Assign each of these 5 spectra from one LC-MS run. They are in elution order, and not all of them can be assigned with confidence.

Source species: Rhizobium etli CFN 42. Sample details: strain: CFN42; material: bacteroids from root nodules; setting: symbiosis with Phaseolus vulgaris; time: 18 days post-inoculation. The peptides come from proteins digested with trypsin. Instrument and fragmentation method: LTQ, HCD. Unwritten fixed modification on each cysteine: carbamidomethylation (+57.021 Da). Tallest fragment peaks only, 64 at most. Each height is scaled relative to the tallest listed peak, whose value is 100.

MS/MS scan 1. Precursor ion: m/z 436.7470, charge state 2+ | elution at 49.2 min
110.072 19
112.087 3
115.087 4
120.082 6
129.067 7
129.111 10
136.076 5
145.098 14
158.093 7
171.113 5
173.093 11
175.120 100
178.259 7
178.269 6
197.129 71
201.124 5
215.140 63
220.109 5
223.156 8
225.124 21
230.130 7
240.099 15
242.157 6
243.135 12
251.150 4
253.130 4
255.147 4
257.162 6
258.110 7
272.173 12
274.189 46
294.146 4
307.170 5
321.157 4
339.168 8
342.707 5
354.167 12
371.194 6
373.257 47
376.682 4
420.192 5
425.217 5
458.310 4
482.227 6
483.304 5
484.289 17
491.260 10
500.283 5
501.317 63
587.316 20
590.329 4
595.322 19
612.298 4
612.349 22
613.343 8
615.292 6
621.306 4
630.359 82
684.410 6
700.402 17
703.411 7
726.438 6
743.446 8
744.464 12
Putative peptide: ELEQVVR (near certain)
Theoretical neutral mass: 871.4763 Da | Backbone bonds with an ion: 6 of 6
Peak annotations: 112.087 imm(R-17); 158.093 y(1)-17; 175.120 y(1); 215.140 a(2); 225.124 b(2)-18; 240.099 int EQ-18; 243.135 b(2); 257.162 y(2)-17; 258.110 int EQ; 274.189 y(2); 307.170 y(5)-17^2+; 354.167 b(3)-18; 371.194 int LEQ; 373.257 y(3); 482.227 b(4)-18; 483.304 y(4)-18; 484.289 y(4)-17; 501.317 y(4); 612.349 y(5)-18; 630.359 y(5); 743.446 y(6)

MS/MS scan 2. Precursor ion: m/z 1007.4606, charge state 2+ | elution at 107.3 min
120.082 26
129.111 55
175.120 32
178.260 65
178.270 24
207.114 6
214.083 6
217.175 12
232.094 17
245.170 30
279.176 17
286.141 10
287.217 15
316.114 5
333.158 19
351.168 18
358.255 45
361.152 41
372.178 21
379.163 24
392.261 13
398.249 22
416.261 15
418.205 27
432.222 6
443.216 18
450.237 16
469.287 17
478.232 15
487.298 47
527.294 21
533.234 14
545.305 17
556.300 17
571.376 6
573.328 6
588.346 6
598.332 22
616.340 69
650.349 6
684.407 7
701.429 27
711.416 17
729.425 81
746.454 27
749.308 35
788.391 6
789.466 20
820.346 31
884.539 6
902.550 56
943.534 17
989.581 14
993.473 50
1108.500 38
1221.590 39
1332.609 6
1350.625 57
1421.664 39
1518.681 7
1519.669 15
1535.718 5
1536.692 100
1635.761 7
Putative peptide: no confident match

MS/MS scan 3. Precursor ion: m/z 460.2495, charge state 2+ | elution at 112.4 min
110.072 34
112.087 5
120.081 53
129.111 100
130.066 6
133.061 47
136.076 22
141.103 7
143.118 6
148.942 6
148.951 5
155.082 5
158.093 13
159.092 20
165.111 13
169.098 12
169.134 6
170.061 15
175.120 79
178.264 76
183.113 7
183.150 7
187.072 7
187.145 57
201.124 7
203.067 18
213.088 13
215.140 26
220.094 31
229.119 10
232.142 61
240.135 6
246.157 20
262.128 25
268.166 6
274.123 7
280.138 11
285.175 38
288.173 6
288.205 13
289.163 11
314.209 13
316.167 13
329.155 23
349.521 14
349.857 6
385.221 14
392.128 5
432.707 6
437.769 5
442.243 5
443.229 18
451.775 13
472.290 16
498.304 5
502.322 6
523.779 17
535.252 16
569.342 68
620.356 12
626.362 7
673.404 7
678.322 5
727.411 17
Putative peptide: no peptide assigned

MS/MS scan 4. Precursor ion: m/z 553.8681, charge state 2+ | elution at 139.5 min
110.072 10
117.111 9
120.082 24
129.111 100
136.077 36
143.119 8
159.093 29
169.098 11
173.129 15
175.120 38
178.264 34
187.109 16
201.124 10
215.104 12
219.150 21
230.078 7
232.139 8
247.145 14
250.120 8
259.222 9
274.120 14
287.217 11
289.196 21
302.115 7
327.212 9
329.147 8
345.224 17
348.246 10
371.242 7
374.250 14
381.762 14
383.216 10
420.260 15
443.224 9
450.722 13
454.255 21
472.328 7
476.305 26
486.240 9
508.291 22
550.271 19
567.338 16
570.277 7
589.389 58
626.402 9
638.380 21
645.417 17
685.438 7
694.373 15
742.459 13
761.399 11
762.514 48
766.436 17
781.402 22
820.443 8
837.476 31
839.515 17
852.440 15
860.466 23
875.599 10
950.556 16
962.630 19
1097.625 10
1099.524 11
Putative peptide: no confident match

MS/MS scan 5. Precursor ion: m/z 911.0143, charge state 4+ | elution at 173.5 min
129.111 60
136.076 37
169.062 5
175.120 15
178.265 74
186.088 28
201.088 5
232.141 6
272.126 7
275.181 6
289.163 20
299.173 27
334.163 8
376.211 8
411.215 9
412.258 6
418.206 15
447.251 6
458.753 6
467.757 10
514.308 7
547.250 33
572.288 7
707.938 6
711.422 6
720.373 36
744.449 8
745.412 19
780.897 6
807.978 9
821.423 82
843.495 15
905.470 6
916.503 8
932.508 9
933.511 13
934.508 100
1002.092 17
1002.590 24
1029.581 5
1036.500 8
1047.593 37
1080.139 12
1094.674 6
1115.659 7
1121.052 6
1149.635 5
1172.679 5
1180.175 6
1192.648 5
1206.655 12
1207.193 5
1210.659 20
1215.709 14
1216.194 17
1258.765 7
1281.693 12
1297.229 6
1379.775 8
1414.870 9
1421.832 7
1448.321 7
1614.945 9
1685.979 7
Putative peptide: not identified